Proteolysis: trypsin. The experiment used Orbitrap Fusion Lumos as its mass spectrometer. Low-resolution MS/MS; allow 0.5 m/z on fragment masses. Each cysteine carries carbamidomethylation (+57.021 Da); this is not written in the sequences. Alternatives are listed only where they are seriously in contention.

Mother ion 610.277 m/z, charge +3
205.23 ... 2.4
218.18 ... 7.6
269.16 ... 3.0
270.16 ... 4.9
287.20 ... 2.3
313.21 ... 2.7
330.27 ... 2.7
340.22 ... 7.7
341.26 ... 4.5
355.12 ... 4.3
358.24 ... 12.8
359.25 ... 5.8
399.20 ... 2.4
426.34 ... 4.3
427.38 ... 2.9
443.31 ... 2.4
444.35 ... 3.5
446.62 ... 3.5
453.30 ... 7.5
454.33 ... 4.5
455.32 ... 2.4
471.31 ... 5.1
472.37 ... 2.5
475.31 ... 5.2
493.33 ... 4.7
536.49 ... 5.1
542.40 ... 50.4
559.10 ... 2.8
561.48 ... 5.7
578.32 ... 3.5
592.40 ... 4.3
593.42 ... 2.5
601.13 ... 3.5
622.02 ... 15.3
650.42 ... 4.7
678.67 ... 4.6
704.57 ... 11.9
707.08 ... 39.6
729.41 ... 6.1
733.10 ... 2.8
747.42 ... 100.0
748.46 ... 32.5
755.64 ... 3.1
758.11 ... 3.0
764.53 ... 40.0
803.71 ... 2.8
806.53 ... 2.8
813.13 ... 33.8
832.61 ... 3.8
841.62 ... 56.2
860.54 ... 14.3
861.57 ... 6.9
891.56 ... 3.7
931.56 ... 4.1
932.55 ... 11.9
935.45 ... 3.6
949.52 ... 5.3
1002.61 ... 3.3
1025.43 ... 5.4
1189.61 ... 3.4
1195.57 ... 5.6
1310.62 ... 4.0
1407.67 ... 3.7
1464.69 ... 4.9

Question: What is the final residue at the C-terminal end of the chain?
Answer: Lysine (K)

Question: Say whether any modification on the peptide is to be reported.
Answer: Nope.

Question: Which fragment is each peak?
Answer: 205.23 is b2, 218.18 is y2, 399.20 is b4-H2O, 493.33 is y4, 542.40 is y14+++, 578.32 is y9++, 622.02 is y10++, 707.08 is y12++, 764.53 is y13++, 806.53 is b14++, 813.13 is y14++, 841.62 is y15++

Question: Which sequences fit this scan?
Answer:
1. FGPDGISYRLDDCDAK - 99%

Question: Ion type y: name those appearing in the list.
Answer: y2, y4, y9, y10, y12, y13, y14 and y15.